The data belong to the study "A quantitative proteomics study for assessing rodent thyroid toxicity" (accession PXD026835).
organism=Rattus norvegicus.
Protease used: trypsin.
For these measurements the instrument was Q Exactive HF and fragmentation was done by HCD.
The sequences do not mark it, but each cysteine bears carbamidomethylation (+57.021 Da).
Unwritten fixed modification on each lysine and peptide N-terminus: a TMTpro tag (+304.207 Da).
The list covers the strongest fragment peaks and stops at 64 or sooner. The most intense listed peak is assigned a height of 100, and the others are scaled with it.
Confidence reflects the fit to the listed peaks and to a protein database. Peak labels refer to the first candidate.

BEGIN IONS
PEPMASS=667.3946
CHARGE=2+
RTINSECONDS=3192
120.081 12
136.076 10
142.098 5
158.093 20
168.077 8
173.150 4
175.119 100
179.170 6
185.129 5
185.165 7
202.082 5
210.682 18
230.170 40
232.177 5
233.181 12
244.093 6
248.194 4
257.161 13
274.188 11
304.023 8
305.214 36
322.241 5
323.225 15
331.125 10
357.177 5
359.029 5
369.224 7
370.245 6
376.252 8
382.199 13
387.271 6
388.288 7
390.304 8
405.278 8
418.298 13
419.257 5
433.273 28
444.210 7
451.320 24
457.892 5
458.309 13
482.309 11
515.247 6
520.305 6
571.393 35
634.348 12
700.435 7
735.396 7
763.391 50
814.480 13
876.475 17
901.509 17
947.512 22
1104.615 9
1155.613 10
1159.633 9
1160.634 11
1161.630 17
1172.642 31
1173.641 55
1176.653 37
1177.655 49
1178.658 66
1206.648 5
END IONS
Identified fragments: 175.119 = y1, 763.391 = b4, 305.214 = cleaved tag, 571.393 = y5, 433.273 = b1, 947.512 = b6, 158.093 = y1-NH3, 901.509 = y8, 876.475 = b5, 257.161 = y2-NH3, 458.309 = y4, 814.480 = y7, 634.348 = b3, 274.188 = y2, 331.125 = internal SNE, 405.278 = a1, 735.396 = a4, 700.435 = y6, 444.210 = internal SNEL, 387.271 = y3, 370.245 = y3-NH3, 520.305 = b2, 357.177 = internal NEL
Leading candidate: QSNELALVR (prob. 99%)
Calculated mass: 1332.7686 Da | Share of listed intensity explained: 43% | Bonds covered: 8 of 8 | Protein's organism: Rattus norvegicus | Precursor neutral mass: 1332.775 Da